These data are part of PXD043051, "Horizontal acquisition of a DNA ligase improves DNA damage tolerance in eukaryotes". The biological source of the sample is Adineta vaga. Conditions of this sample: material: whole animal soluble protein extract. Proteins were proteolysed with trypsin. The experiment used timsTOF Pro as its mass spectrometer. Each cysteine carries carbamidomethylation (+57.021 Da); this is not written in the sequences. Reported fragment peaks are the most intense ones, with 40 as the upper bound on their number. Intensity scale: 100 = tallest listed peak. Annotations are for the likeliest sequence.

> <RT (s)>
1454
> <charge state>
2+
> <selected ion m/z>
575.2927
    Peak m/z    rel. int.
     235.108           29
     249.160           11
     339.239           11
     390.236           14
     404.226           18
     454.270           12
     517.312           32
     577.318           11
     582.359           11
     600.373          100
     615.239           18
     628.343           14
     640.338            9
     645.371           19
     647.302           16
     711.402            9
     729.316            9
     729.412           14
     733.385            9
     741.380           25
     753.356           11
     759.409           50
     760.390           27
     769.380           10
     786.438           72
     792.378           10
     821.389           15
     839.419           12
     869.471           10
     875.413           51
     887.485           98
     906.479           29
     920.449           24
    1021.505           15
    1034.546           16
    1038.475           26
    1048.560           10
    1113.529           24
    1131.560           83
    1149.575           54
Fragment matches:
ion	m/z
y3 +KDK	390.24
y5 +PL	600.37
y6 +E	729.41
y7 +G	786.44
y8 +T	887.49
y9 +F	1034.55
y5-H2O	582.36
y6-H2O	711.40
y8-H2O	869.47
a2	235.11
parent	1149.58
int. PLK	339.24
int. PLKD	454.27
Leading candidate: DFTGEPLKDK - near certain
Modifications: none
Formula: C51H80N12O18
Precursor mass error: -0.4 ppm
Matched intensity: 43%
Backbone bonds with an ion: 6 of 9
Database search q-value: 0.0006
Neutral mass: 1148.571 Da
Order not fixed by the main ion series: P6-L7, K8-K10